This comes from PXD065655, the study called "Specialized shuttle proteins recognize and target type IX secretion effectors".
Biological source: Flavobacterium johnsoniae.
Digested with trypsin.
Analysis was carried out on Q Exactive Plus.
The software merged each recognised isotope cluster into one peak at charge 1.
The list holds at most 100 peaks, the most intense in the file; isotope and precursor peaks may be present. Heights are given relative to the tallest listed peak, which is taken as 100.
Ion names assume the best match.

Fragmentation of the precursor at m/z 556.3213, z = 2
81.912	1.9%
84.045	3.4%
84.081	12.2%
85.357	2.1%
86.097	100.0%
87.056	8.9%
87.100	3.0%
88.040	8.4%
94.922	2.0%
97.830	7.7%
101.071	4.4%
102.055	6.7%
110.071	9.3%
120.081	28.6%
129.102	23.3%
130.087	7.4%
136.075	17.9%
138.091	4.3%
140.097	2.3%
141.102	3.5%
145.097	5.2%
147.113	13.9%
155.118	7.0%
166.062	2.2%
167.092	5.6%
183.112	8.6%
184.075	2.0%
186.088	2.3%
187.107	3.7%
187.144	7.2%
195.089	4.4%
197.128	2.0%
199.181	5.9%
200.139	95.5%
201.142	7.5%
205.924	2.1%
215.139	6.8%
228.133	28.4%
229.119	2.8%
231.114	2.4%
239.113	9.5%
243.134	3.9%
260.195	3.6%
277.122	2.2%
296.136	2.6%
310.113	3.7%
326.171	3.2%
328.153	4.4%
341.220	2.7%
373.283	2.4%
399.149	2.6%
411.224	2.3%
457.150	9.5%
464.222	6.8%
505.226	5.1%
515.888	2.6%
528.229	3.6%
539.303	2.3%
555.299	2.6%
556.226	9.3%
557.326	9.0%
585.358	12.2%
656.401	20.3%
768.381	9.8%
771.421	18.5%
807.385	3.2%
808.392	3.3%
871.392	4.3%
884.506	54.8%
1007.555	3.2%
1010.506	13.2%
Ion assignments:
- 84.081: Imm-K-NH3
- 86.097: Imm-L/I
- 87.056: a1
- 87.100: Imm-L/I iso1
- 88.040: Imm-D
- 129.102: y1-H2O
- 130.087: y1-NH3
- 147.113: y1
- 200.139: a2
- 201.142: a2 iso1
- 228.133: b2
- 229.119: internal LD
- 260.195: y2
- 326.171: internal PDL
- 341.220: b3
- 373.283: y3
- 399.149: internal DAPD
- 585.358: y5
- 656.401: y6
- 771.421: y7
- 884.506: y8
Candidate sequences:
* NILDAPDLLK, probability 0.99
Formula: C50H86N12O16
Theoretical neutral mass: 1110.6285 Da
Intensity explained: 61%
Backbone bonds with an ion: 7 of 9
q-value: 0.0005
Source protein: Elongation factor P (efp, A5FFT9)
Position in protein: 96-105
Precursor neutral mass: 1110.628 Da
Residues the ladder does not order: N1-I2, P6-D7